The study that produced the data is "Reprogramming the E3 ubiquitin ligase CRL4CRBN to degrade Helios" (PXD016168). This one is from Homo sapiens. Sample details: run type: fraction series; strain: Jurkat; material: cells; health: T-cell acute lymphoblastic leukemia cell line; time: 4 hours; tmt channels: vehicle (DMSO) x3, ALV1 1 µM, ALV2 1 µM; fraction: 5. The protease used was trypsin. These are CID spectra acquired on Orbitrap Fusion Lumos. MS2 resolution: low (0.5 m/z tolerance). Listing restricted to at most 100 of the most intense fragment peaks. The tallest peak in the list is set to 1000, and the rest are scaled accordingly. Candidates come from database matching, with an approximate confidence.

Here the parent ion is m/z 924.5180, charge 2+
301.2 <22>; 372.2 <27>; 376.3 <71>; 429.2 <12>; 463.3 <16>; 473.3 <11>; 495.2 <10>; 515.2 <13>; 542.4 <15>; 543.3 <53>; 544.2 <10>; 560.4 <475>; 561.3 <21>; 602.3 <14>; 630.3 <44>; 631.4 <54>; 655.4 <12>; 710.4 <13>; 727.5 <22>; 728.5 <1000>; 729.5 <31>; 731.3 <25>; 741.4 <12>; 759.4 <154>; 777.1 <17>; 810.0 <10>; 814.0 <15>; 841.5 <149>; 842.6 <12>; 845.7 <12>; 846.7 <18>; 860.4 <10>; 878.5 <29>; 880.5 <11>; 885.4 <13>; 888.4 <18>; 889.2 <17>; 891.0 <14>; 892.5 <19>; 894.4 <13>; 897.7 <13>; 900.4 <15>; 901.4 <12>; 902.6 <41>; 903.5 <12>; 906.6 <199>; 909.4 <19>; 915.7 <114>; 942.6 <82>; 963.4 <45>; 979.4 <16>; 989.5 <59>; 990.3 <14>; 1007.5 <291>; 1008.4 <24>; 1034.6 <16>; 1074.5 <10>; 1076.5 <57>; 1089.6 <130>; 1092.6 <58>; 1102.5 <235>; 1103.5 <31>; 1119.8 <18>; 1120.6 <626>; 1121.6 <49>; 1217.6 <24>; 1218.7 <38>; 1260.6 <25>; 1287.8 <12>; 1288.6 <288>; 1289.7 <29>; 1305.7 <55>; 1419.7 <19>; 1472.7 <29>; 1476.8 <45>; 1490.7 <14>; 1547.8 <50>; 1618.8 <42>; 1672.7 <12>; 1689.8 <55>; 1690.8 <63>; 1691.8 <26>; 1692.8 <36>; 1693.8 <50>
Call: (+229.16)-AAGNSEFTLPAPSK(+229.16) (99%)
PTMs: a TMT 6/10/11-plex tag on the N-terminus and a TMT 6/10/11-plex tag on K14
Molecular formula: C77[13C]8H136N18[15N]2O25
Monoisotopic mass: 1847.0195 Da
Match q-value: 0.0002
Organism: Homo sapiens
Peak labels: y1 376.3, y2 463.3, y3 560.4, y4 631.4, y5 728.5, y6 841.5, y7 942.6, y8 1089.6, y9 1218.7, y10 1305.7, y12 1476.8, y13 1547.8, b1 301.2, b2 372.2, b4 543.3, b5 630.3, b6 759.4, b7 906.6, b8 1007.5, b9 1120.6, b10 1217.6, b11 1288.6, b13 1472.7, b8-H2O 989.5, b9-H2O 1102.5, a6 731.3, a7 878.5, a9 1092.6, a11 1260.6, precursor-H2O^2 915.7, b4 isotope 544.2, y3 isotope 561.3, y5 isotope 729.5, y6 isotope 842.6, b8-H2O isotope 990.3, b8 isotope 1008.4, b9 isotope 1121.6, b11 isotope 1289.7